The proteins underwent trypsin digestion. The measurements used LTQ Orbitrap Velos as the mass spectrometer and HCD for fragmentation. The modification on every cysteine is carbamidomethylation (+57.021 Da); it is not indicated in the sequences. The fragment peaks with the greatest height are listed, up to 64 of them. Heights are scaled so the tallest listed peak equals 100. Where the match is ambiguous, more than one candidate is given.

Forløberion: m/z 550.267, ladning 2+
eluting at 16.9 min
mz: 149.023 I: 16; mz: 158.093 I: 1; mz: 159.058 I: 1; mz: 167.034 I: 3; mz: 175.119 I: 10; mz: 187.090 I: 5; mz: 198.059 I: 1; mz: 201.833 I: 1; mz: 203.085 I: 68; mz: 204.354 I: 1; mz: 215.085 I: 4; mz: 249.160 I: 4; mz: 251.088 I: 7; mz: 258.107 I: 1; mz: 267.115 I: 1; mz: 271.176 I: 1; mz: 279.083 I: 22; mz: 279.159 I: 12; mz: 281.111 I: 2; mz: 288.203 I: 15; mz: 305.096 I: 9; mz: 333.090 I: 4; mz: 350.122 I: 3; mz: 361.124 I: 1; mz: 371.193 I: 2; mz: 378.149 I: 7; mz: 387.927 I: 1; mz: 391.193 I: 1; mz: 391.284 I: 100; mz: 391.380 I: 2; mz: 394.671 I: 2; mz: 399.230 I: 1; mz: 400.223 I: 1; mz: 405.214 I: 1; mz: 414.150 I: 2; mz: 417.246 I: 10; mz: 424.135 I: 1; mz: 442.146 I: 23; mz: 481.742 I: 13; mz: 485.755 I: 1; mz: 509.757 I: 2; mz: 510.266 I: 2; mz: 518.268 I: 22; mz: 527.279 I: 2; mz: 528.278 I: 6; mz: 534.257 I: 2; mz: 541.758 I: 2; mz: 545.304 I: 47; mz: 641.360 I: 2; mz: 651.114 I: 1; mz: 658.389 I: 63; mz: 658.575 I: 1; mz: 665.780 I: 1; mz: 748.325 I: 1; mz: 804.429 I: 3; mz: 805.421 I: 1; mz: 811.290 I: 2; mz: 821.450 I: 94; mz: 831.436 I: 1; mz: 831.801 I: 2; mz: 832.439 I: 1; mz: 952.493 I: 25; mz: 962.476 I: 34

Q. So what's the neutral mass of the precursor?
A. In daltons, 1098.519, from (m/z − 1.00728) × 2.

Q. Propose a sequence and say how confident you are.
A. {"M(+15.99)MYIQELR": "98%"}

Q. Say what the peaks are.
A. 175.119 = y1, 288.203 = y2, 417.246 = y3, 545.304 = y4, 658.389 = y5, 821.450 = y6, 952.493 = y7, 279.083 = b2, 442.146 = b3, 158.093 = y1-NH3, 271.176 = y2-NH3, 400.223 = y3-NH3, 528.278 = y4-NH3, 641.360 = y5-NH3, 804.429 = y6-NH3, 215.085 = b2-CH4SO, 378.149 = b3-CH4SO, 424.135 = b3-H2O, 251.088 = a2, 414.150 = a3, 518.268 = p-CH4SO^2, 541.758 = p-NH3^2, 258.107 = internal QE, 371.193 = internal IQE, 405.214 = internal YIQ, 534.257 = internal YIQE

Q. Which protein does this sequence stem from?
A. Protein diaphanous homolog 1 (DIAPH1, O60610), residues 146 to 153.

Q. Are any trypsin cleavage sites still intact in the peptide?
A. The peptide contains none.

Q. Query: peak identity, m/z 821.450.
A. Ion y6 is the peak at m/z 821.450: the last 6 residues (YIQELR), charge 1+.

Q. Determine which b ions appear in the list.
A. b2 and b3.